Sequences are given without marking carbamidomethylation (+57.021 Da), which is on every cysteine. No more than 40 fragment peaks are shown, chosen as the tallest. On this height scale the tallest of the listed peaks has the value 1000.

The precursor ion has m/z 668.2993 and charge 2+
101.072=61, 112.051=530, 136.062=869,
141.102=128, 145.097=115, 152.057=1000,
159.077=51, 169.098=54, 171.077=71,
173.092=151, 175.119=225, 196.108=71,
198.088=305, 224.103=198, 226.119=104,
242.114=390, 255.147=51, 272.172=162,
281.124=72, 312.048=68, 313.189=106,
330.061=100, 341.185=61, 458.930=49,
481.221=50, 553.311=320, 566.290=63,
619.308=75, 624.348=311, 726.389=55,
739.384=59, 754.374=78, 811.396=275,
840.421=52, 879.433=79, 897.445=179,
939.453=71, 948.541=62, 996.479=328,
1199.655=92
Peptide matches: {"TAS[+79.9663]VGTDAPPSPR": 0.98}
Mods: phosphorylation on S3 | Elemental formula: C52H87N16O23P | Backbone bonds with an ion: 7 of 12 | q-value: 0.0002 | Protein match: Nuclear rim protein 1 (NCU04386, Q7RZ86) | Taxon: Neurospora crassa | Order not shown by the fragments: T1-A2, S3-V4, T6-D7, P9-S11
Matched peaks:
101.072=61 none, 112.051=530 none, 136.062=869 none,
141.102=128 none, 145.097=115 a2, 152.057=1000 none,
159.077=51 none, 169.098=54 none, 171.077=71 none,
173.092=151 b2, 175.119=225 y1, 196.108=71 none,
198.088=305 none, 224.103=198 none, 226.119=104 none,
242.114=390 b3-98, 255.147=51 y2-17, 272.172=162 y2,
281.124=72 none, 312.048=68 none, 313.189=106 none,
330.061=100 none, 341.185=61 b4-98, 458.930=49 none,
481.221=50 none, 553.311=320 y5, 566.290=63 none,
619.308=75 prec-98(2+), 624.348=311 y6, 726.389=55 none,
739.384=59 none, 754.374=78 none, 811.396=275 none,
840.421=52 y8, 879.433=79 none, 897.445=179 y9,
939.453=71 none, 948.541=62 none, 996.479=328 none,
1199.655=92 none

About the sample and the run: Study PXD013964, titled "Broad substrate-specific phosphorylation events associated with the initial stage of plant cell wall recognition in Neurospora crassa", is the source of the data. The material is from Neurospora crassa. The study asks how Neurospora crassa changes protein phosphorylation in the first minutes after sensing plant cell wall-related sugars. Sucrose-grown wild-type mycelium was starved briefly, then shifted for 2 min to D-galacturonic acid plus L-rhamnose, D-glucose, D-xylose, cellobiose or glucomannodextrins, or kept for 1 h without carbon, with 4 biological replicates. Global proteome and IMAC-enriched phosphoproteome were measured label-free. Protein digestion was performed with trypsin. MS used: Q Exactive.